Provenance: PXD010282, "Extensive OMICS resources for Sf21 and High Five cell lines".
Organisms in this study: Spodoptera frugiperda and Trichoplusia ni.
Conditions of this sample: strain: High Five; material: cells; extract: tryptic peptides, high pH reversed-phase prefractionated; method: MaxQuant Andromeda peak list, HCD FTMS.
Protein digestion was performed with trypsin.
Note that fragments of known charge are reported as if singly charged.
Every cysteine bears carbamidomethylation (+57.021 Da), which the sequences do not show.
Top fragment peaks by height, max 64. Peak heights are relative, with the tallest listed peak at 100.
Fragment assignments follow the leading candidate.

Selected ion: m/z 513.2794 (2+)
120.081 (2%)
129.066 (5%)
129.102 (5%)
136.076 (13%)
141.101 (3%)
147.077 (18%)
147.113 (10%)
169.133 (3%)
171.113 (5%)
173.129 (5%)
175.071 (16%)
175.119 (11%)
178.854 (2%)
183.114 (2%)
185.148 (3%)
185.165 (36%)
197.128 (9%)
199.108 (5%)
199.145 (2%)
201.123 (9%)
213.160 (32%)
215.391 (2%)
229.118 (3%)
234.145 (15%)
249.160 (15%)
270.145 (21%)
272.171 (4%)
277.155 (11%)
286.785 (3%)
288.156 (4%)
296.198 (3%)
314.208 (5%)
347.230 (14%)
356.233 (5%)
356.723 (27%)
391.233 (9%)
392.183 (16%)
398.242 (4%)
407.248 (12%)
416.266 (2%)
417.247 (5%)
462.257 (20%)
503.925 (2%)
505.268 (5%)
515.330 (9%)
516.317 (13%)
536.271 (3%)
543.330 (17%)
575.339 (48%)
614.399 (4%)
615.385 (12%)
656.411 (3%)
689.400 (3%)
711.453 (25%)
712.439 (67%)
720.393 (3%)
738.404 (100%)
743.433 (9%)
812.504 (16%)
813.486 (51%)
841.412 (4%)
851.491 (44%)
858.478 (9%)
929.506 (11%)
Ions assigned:
- 129.102: y1-H2O
- 136.076: Imm-Y
- 147.077: a2
- 147.113: y1
- 175.071: b2
- 234.145: y2
- 270.145: b3-H2O
- 288.156: b3
- 347.230: y3
- 392.183: int(YLD)
- 417.247: y7-H2O^2+
- 462.257: y4
- 505.268: int(LYLD)
- 575.339: y5
- 720.393: y6-H2O
- 738.404: y6
- 851.491: y7
Candidate peptides:
* SSLYLDLSK: 99%
Modifications: none
Monoisotopic mass: 1024.5441 Da
Precursor mass error: +0.2 ppm
Explained intensity: 42%
Bonds covered: 7 of 8
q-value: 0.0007
Order not shown by the fragments: none